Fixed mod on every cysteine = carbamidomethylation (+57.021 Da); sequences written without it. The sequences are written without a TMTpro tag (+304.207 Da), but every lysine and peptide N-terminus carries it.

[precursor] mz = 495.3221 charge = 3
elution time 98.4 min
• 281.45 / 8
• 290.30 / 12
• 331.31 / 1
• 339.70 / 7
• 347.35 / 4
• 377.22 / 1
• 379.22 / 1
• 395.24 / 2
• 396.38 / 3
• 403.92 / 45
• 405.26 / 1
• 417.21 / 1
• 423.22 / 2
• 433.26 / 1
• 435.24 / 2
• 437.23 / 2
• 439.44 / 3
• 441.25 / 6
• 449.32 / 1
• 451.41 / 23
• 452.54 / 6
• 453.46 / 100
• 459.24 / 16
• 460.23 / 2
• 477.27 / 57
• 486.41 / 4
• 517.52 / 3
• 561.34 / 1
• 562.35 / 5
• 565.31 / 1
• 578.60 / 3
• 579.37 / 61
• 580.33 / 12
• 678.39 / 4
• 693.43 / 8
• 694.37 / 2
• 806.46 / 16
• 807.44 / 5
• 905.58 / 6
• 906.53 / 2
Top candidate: FIQLVQK
Est. probability: 0.99
Alternatives: n/a
Elemental formula: C58[13C]14H120N12[15N]4O16
Monoisotopic mass: 1482.9419 Da
Share of listed intensity explained: 72%
Bonds covered: 4 of 6
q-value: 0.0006
Observed mass: 1482.944 Da
Order not shown by the fragments: F1-Q3
Peak annotations:
- 290.30: y2^2
- 339.70: y3^2
- 396.38: y4^2
- 403.92: b4^2
- 451.41: y1
- 452.54: y1 13C
- 453.46: b5^2
- 562.35: y2-17
- 579.37: y2
- 580.33: y2 13C
- 678.39: y3
- 693.43: b3
- 694.37: b3 13C
- 806.46: b4
- 807.44: b4 13C
- 905.58: b5
- 906.53: b5 13C

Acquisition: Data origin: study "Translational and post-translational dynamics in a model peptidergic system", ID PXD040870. This one is from Rattus norvegicus. The digesting enzyme was trypsin. MS instrument: Orbitrap Fusion Lumos | fragmentation: CID. Fragment tolerance: 0.5 m/z.